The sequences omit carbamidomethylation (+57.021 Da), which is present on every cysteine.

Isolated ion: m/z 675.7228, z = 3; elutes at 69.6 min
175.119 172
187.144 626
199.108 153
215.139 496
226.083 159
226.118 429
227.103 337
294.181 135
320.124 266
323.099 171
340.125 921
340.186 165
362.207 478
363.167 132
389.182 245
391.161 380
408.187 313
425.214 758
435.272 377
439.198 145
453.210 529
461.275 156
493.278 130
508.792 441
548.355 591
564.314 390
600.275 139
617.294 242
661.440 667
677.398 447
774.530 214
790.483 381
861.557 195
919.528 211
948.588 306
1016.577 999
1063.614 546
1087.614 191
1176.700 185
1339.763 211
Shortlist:
#1 TLFVPQYLDSSLLIFIR, probability 0.99
PTMs: none | Elemental formula: C98H153N21O25 | Theoretical neutral mass: 2024.1346 Da | Share of listed intensity explained: 41% | Backbone bonds with an ion: 13 of 16 | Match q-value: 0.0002 | Order taken from the database: T1-L2, P5-Q6, F15-I16
Peak annotations: y(1) (175.119), a(2) (187.144), b(2) (215.139), b(3) (362.207), int. PQY (389.182), y(3) (435.272), b(4) (461.275), y(4) (548.355), int. PQYLD (617.294), y(5) (661.440), y(6) (774.530), y(7) (861.557), y(8) (948.588), y(9) (1063.614), y(10) (1176.700), y(11) (1339.763)

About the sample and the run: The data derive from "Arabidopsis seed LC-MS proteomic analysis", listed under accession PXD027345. The sample derives from Arabidopsis thaliana. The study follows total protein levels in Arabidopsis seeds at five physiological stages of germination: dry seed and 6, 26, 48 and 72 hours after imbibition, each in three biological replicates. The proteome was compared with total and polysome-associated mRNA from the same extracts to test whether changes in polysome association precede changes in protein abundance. The sample: strain: Columbia-0; material: germinating seeds; genotype: wild type; extract: total protein, chloroform/methanol precipitation, tryptic digest. The proteins had been digested by trypsin. Instrument: Q Exactive HF; fragmentation: HCD.